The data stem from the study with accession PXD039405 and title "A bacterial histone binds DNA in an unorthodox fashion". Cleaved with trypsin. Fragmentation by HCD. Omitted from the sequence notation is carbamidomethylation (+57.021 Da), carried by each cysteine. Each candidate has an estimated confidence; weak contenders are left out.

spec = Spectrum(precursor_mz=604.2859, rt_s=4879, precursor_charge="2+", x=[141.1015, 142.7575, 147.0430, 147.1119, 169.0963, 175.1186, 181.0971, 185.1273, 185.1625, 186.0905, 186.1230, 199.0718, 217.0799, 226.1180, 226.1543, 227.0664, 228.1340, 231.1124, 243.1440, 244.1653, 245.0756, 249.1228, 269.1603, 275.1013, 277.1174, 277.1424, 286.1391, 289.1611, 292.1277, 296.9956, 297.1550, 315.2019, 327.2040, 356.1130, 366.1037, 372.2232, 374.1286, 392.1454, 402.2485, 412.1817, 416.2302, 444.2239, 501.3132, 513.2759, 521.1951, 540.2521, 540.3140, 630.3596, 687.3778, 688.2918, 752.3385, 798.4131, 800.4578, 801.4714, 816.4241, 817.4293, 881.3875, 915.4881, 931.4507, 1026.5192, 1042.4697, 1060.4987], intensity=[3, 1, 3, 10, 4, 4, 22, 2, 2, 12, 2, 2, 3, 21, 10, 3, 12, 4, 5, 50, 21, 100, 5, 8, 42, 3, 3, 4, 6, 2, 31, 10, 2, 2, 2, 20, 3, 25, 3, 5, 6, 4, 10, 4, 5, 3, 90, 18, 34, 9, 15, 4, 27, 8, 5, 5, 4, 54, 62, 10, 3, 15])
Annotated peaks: int(PA-CO) at 141.10, y1 at 147.11, int(PA) at 169.10, int(ED-CO) at 217.08, int(PAG) at 226.12, y2-H2O at 226.15, int(ED-H2O) at 227.07, y2 at 244.17, int(ED) at 245.08, a2 at 249.12, b2 at 277.12, int(PAGA) at 297.16, y3 at 315.20, y4 at 372.22, b3 at 392.15, y6 at 540.31, y7 at 687.38, y8-H2O at 798.41, y8 at 816.42, y8 isotope at 817.43, y9 at 931.45, y10 at 1060.50
Best candidate: FEDEFPAGAPK
Match confidence: firm
PTMs: none
Formula: C56H78N12O18
Calculated monoisotopic mass: 1206.5557 Da
Precursor mass error: +1.3 ppm
Bond coverage: 9 of 10
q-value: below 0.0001
Source protein: Peptidyl-prolyl cis-trans isomerase (B9G79_17425, A0A1Z3NCP2)
Organism: Bdellovibrio bacteriovorus